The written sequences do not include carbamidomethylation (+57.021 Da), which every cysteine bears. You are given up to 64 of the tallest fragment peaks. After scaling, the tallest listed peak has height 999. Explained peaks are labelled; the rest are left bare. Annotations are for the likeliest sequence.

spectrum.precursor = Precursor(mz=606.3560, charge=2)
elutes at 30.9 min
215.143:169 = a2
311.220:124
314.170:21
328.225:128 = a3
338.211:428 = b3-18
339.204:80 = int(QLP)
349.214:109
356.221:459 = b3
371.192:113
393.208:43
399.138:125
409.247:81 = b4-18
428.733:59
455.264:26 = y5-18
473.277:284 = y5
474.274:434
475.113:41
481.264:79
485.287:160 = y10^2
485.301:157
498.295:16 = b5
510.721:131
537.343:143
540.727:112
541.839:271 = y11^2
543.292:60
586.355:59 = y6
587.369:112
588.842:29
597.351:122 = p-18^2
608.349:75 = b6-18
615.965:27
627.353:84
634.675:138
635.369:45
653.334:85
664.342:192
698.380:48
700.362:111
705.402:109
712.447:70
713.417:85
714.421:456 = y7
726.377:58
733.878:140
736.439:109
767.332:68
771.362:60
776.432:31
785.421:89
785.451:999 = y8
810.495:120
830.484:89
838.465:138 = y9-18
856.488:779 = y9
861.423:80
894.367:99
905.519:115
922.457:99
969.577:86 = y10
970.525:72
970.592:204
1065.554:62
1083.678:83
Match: ELLAAQLPAASK (0.99)
Modified residues: none
Precursor mass error: +4.4 ppm
Share of listed intensity explained: 52%
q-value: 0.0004
Precursor neutral mass: 1210.697 Da
Order not shown by the fragments: P8-K12

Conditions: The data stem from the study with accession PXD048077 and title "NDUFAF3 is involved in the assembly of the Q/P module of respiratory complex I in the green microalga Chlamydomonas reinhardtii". Organism(s): Chlamydomonas reinhardtii. Purified mitochondria lysed in DDM/Triton buffer; FLAG or Protein G (anti-TYKY) immunoprecipitation; eluates reduced, alkylated, trypsin digested; nanoElute 2 on Aurora C18 column, 70 min gradient, TIMS-TOF Pro 2, DDA. Conditions of this sample: material: purified mitochondria; extract: immunoprecipitation eluate. Protease used: trypsin. Recorded on Q Exactive.